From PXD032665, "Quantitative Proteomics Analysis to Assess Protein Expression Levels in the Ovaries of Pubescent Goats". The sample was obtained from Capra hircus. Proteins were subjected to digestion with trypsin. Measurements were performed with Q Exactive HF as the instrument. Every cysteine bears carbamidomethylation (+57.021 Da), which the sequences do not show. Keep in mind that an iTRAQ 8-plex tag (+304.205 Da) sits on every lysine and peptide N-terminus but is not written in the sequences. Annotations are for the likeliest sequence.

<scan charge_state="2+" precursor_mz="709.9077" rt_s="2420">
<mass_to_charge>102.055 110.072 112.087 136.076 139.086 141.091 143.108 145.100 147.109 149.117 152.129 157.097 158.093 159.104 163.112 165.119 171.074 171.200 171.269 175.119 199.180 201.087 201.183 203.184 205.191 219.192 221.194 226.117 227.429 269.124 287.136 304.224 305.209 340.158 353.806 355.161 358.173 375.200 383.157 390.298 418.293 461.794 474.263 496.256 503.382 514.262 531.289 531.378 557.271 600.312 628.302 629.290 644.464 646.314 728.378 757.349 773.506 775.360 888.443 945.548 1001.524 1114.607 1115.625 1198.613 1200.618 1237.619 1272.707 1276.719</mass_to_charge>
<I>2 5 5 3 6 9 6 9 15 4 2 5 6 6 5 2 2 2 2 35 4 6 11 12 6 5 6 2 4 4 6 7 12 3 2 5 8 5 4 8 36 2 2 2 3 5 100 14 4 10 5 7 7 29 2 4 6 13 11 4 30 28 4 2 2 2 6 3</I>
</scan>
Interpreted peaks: y1 = 175.119; y3 = 375.200; y4 = 474.263; y5 = 531.289; y6 = 646.314; y7 = 775.360; y8 = 888.443; y9 = 1001.524; b1 = 418.293; b2 = 531.378; b3 = 644.464; b4 = 773.506; b6 = 945.548; y1-NH3 = 158.093; y2-NH3 = 287.136; y3-NH3 = 358.173; y5-NH3 = 514.262; y6-H2O = 628.302; y6-NH3 = 629.290; y7-H2O = 757.349; a1 = 390.298; a2 = 503.382; internal GV = 157.097; internal AE = 201.087; imm E = 102.055; imm R-NH3 = 112.087
First choice: ILIEN(+0.98)GVAER (confident, 99%)
Chemical formula: C55[13C]7H107N16[15N]O20 | Theoretical neutral mass: 1417.8083 Da | Source protein: RNA cytidine acetyltransferase (NAT10, A0A452G5V1) | Taxon: Capra hircus | Stretches of unproven order: A8-E9